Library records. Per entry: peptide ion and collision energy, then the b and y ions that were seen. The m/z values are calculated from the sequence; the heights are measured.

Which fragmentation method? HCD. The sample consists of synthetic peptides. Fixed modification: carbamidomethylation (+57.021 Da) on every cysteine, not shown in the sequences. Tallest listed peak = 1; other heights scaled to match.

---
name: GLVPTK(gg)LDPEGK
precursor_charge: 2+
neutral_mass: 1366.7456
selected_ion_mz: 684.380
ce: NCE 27
mass_to_charge: [549.793,1098.579,430.230,599.327,171.113,270.181,204.134,147.113,545.257,658.341,938.531,1001.526,900.479,1164.626,1197.647]
RelativeIntensity: [1.00,0.52,0.17,0.17,0.12,0.06,0.05,0.03,0.03,0.03,0.03,0.03,0.02,0.02,0.02]
annotation: ["y9(2+)","y9","y4","y10(2+)","b2","b3","y2","y1","y5","y6","b8","y8","y7","b10","y10"]

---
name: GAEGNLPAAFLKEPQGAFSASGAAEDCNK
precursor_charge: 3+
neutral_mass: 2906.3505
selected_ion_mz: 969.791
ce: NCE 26
mass_to_charge: [1183.558,542.257,951.384,1609.691,1109.453,864.352,805.349,1022.421,421.186,1256.521,736.293,933.918,536.213,1063.994,990.460,1099.513,1240.100,1384.580,258.108,429.173,1298.674,129.066,665.256,807.330,1041.536,1325.632,826.426,1135.031,1327.558,1738.734,147.113,261.156,315.130,781.384,928.452,943.476,1297.121,1866.829,899.960]
RelativeIntensity: [1.00,0.27,0.22,0.22,0.19,0.18,0.14,0.13,0.11,0.11,0.10,0.10,0.09,0.09,0.08,0.08,0.08,0.08,0.06,0.06,0.06,0.05,0.05,0.05,0.05,0.05,0.04,0.04,0.04,0.04,0.03,0.03,0.03,0.03,0.03,0.03,0.03,0.03,0.01]
annotation: ["y23(2+)","b6","y9","y16","y11","y8","y16(2+)","y10","y3","y12","y6","y18(2+)","y4","y20(2+)","y19(2+)","y21(2+)","y24(2+)","y14","b3","b5","b13","b2","y5","y7","b11","y26(2+)","b17(2+)","y22(2+)","y13","y17","y1","y2","b4","b9","b10","b19(2+)","y25(2+)","y18","b18(2+)"]

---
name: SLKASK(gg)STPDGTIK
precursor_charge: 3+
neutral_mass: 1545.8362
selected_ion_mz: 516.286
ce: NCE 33
mass_to_charge: [630.346,315.676,673.867,418.266,818.425,400.255,731.393,201.123,533.293,487.287,147.113,260.197,729.425,329.218,365.216,730.409,366.200,408.732,530.785,574.301,609.820,816.457,917.505,361.245]
RelativeIntensity: [1.00,0.25,0.20,0.18,0.16,0.15,0.14,0.13,0.11,0.09,0.08,0.05,0.05,0.03,0.03,0.03,0.02,0.02,0.02,0.02,0.02,0.02,0.02,0.01]
annotation: ["y6","y6(2+)","y12(2+)","y4","y8","b4","y7","b2","y5","b5","y1","y2","b6","b3","b6(2+)","y13(2+)","y7(2+)","b7(2+)","y9(2+)","y10(2+)","y11(2+)","b7","b8","y3"]

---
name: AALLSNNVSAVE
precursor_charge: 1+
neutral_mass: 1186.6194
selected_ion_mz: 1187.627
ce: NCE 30
mass_to_charge: [256.166,783.436,684.367,369.250,456.282,941.505,570.325,870.468,1040.573,247.129,405.198,143.081]
RelativeIntensity: [1.00,0.96,0.57,0.37,0.18,0.16,0.14,0.12,0.10,0.09,0.08,0.06]
annotation: ["b3","b8","b7","b4","b5","b10","b6","b9","b11","y2","y4","b2"]

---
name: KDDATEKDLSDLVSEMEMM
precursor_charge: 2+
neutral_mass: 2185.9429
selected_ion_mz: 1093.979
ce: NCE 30
mass_to_charge: [953.933,823.891,1019.453,889.412,281.099,1430.701,715.854,1016.490,660.284,1218.548,788.378,541.182,757.257,359.156,759.370,903.405,1331.633,150.058,666.320,1103.521,244.129,410.141,531.241,609.778,430.193,856.325]
RelativeIntensity: [1.00,0.54,0.40,0.39,0.32,0.21,0.20,0.20,0.19,0.17,0.16,0.15,0.15,0.14,0.14,0.14,0.14,0.13,0.11,0.10,0.09,0.08,0.08,0.08,0.06,0.04]
annotation: ["b17(2+)","b15(2+)","b18(2+)","b16(2+)","y2","b13","b13(2+)","b9","b6","b11","b7","y4","y6","b3","b14(2+)","b8","b12","y1","b12(2+)","b10","b2","y3","b5","b11(2+)","b4","y7"]

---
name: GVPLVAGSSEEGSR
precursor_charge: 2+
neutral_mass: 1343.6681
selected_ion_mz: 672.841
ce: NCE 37
mass_to_charge: [879.380,978.449,808.343,1091.533,319.172,751.322,254.150,1188.585,367.234,448.215,664.290,175.119,577.258,157.097,594.796,466.302]
RelativeIntensity: [1.00,0.75,0.59,0.19,0.12,0.12,0.11,0.11,0.10,0.09,0.07,0.05,0.04,0.03,0.03,0.02]
annotation: ["y9","y10","y8","y11","y3","y7","b3","y12","b4","y4","y6","y1","y5","b2","y12(2+)","b5"]